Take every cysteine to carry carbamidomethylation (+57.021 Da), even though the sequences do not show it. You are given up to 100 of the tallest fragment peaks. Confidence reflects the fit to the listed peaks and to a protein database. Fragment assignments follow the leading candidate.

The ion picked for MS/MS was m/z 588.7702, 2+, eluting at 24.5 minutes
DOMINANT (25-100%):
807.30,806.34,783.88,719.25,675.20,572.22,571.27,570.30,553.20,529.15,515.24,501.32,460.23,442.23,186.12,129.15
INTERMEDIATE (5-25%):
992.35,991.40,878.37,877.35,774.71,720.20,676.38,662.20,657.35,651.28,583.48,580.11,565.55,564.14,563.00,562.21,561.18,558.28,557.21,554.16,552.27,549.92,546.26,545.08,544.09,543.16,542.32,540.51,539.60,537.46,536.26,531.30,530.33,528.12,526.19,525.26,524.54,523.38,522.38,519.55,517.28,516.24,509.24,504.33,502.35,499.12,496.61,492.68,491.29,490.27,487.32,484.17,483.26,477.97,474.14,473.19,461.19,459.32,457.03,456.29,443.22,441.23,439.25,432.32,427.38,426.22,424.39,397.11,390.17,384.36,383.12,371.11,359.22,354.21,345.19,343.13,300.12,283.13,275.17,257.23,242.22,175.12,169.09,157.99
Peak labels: a2 or y1-17 = 157.99; b2-17 = 169.09; y1 = 175.12; b2 = 186.12; b3-17 = 283.13; b3 = 300.12; a4 = 343.13; b4-17 = 354.21; b4 = 371.11; y4 = 390.17; y10(2+) = 439.25; b5-17 = 441.23; y5-18 = 473.19; y5 = 491.29; b6 = 515.24; y7 = 662.20; y8 = 719.25; y8+i = 720.20; y9 = 806.34; y9+i = 807.30; y10 = 877.35; y10+i = 878.37; y11 = 991.40; y11+i = 992.35
Proposed peptide: GQNASGGNTGSAR, probability 99%
Elemental formula: C43H73N19O20
Theoretical neutral mass: 1175.5279 Da
Error: -1.8 ppm
Share of listed intensity explained: 30%
Cleavages seen: 8 of 12
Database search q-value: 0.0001
Protein's organism: Mus musculus

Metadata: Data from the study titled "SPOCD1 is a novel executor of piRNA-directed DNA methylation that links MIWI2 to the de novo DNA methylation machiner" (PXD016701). This sample is of Mus musculus origin. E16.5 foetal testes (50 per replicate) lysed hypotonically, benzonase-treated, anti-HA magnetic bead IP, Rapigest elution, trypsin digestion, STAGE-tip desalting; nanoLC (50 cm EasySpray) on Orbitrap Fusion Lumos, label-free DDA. Sample conditions: material: foetal testis; time: embryonic day 16.5; genotype: Spocd1 HA-tagged (Spocd1HA/+); treatment: benzonase; extract: anti-HA immunoprecipitation. Proteins were cut into peptides with trypsin. The instrument in this experiment was Orbitrap Fusion Lumos; ions were fragmented by HCD. Fragment masses are of low resolution, good to about 0.5 m/z.